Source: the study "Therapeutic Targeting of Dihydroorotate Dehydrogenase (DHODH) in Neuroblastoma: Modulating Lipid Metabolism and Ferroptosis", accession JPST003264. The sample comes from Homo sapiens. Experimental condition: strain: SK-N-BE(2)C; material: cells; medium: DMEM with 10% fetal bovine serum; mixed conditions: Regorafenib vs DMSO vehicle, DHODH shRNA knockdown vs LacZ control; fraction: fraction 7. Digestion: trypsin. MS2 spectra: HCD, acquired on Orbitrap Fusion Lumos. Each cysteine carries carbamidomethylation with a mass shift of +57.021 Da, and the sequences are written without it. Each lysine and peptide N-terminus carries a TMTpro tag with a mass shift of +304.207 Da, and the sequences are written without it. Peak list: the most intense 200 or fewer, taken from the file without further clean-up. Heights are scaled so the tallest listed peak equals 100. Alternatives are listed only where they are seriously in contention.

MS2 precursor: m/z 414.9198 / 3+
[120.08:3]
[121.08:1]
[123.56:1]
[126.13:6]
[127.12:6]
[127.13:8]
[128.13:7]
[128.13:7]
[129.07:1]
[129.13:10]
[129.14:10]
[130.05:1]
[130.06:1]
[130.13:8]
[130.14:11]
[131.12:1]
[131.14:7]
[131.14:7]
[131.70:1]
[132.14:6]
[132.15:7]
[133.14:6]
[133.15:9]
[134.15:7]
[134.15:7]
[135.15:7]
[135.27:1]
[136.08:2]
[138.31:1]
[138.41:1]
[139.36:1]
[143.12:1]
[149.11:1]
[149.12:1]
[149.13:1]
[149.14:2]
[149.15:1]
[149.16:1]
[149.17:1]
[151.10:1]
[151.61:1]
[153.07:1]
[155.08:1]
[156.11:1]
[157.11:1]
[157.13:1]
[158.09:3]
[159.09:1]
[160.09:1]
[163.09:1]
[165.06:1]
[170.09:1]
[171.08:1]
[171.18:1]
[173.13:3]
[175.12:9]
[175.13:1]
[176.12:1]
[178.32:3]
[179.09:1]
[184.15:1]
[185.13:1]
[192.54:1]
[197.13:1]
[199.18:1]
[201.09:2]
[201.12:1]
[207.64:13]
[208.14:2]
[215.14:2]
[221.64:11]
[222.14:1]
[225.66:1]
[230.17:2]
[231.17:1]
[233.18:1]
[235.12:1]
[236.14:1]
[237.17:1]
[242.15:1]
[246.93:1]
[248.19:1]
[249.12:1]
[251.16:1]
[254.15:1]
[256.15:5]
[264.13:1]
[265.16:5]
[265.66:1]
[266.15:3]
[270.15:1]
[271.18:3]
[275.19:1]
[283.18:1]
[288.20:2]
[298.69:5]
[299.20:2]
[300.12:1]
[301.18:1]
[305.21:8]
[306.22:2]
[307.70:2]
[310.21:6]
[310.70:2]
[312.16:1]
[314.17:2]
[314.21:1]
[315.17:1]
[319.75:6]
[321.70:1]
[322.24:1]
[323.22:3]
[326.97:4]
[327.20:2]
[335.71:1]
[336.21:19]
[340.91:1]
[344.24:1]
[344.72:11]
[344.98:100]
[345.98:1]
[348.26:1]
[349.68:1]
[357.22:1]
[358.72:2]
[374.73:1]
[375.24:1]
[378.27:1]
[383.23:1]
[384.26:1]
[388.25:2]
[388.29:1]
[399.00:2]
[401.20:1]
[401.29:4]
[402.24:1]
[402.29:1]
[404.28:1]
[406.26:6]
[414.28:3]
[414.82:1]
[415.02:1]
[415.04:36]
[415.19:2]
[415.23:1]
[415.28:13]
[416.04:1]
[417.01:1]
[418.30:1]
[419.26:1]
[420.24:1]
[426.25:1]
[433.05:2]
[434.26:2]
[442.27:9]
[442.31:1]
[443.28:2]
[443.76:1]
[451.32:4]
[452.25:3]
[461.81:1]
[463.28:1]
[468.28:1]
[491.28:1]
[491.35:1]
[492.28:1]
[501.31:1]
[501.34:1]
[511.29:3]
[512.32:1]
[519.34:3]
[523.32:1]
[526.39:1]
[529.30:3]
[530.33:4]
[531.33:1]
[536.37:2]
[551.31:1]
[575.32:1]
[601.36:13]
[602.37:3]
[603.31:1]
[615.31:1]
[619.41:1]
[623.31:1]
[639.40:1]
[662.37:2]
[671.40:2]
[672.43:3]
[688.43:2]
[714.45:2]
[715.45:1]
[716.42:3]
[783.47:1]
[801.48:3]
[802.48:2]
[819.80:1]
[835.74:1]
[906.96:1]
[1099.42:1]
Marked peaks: 126.13 is tag reporter | 127.12 is tag reporter | 127.13 is tag reporter | 128.13 is tag reporter | 128.13 is tag reporter | 129.13 is tag reporter | 129.14 is tag reporter | 130.13 is tag reporter | 130.14 is tag reporter | 131.14 is tag reporter | 131.14 is tag reporter | 132.14 is tag reporter | 132.15 is tag reporter | 133.14 is tag reporter | 133.15 is tag reporter | 134.15 is tag reporter | 134.15 is tag reporter | 135.15 is tag reporter | 157.11 is y1-H2O | 158.09 is y1-NH3 | 175.12 is y1 | 176.12 is y1 13C | 221.64 is b1^2 | 222.14 is b1^2 13C | 256.15 is b2-H2O^2 | 265.16 is b2^2 | 265.66 is b2^2 13C | 271.18 is y2-NH3 | 288.20 is y2 | 305.21 is tag ion | 306.22 is tag ion 13C | 314.17 is internal LAE | 315.17 is internal LAE 13C | 321.70 is b3^2 | 357.22 is b4^2 | 384.26 is y3-NH3 | 401.20 is internal SLAE | 401.29 is y3 | 402.29 is y3 13C | 442.27 is b1 | 443.28 is b1 13C | 501.31 is a2 | 511.29 is b2-H2O | 512.32 is y4-H2O | 529.30 is b2 | 530.33 is y4 | 531.33 is y4 13C | 601.36 is y5 | 602.37 is y5 13C | 714.45 is y6 | 715.45 is y6 13C | 783.47 is y7-H2O | 801.48 is y7 | 802.48 is y7 13C
What it could be:
1. HSLAEILR - 99%
PTMs: only the fixed ones; Elemental formula: C49[13C]7H96N14[15N]2O15; Calculated mass: 1241.7417 Da; Error: -3.3 ppm; Matched intensity: 40%; Cleavages seen: 7 of 7; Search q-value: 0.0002; Source protein: ATP-dependent DNA helicase DDX31 (DDX31, Q9H8H2); Taxon: Homo sapiens; Measured neutral mass: 1241.738 Da